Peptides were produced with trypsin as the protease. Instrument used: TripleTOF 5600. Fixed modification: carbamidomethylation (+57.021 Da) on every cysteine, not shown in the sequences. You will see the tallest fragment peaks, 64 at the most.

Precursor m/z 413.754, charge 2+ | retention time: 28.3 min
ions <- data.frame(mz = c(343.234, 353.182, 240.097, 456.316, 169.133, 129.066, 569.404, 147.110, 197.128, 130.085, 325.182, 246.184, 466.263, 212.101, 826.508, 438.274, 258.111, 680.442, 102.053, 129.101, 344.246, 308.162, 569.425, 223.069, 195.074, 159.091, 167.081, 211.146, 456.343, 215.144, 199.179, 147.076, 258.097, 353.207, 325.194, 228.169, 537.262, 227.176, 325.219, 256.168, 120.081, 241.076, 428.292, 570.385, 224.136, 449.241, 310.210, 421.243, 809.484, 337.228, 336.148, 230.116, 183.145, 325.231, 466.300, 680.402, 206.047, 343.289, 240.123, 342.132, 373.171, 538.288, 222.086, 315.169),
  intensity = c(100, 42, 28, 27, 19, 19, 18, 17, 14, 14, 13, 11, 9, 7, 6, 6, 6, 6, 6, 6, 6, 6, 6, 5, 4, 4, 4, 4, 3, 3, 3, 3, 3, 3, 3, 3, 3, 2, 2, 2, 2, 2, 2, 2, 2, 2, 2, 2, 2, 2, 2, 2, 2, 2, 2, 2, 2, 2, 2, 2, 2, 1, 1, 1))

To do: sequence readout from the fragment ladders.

In neutral form, the 2+ precursor at m/z 413.754 has a mass of 825.493 Da.

Reading from the C-terminal end, the y series starts at water plus a proton (19.018):
y1 147.110: +128.092 = K
y2 246.184: +99.074 = V
y3 343.234: +97.050 = P
y4 456.316: +113.082 = L/I
y5 569.404: +113.088 = L/I
Interval from the last y ion to the full peptide (MH+): 257.10 = a gap consistent with A + W, or C(+57.02) + P, or E + Q

The b ions, taken from the N-terminus, build up from a proton (1.007):
b2 258.111: +257.104 = a gap consistent with A + W, or E + Q
b? 680.402: +422.291 = a gap of unknown composition
Step from the last b ion to MH+ less water: 128.09 = K

From these steps alone: [gap 257.104]LLPVK. Leu and Ile weigh the same, so both are written L.

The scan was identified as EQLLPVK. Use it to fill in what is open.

EQ accounts for the 257.104 gap (calc. 257.101).
Total: 825.496 Da calculated, 825.493 Da from the precursor.

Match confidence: 99%
Fragment matches: {"102.053": "a1", "129.101": "y1-18", "130.085": "y1-17", "147.110": "y1", "169.133": "PV-28 internal", "197.128": "PV internal", "211.146": "LP internal", "227.176": "LL internal", "228.169": "y2-18", "230.116": "a2", "240.097": "b2-18", "246.184": "y2", "258.111": "b2", "343.234": "y3", "353.182": "b3-18", "456.316": "y4", "466.263": "b4-18", "569.404": "y5", "680.402": "b6", "680.442": "y6-17", "826.508": "precursor"}